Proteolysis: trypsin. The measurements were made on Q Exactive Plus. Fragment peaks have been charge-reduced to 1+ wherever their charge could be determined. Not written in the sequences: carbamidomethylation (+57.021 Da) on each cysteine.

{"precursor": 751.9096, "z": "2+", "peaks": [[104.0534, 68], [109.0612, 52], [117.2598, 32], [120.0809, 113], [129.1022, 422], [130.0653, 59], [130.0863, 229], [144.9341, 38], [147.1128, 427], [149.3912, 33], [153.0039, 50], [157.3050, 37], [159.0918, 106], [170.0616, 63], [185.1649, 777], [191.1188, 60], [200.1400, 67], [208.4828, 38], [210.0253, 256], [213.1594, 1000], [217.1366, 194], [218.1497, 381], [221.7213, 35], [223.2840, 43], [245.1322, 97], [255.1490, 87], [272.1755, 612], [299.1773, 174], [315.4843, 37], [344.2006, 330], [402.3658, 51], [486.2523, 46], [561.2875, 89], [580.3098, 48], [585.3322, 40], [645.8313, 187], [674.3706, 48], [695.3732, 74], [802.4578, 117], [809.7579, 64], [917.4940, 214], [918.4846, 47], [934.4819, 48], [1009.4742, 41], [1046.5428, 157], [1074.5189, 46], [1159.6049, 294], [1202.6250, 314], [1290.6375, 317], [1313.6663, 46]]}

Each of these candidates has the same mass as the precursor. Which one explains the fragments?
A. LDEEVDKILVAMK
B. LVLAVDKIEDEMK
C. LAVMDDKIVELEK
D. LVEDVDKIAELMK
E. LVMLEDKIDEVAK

Option: E; peptide: LVMLEDKIDEVAK.

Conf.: 0.99
Fragment matches: y1 at 147.1128, y2 at 218.1497, y5 at 561.2875, y6 at 674.3706, y7 at 802.4578, y8 at 917.4940, y9 at 1046.5428, y10 at 1159.6049, y10(2+) at 580.3098, y11 at 1290.6375, y11(2+) at 645.8313, y12(2+) at 695.3732, b2 at 213.1594, b3 at 344.2006, y1-18 at 129.1022, y1-17 at 130.0863, y2-18 at 200.1400, a2 at 185.1649, int. ML-28 at 217.1366, int. ML at 245.1322, int. LEDK at 486.2523, Imm-M at 104.0534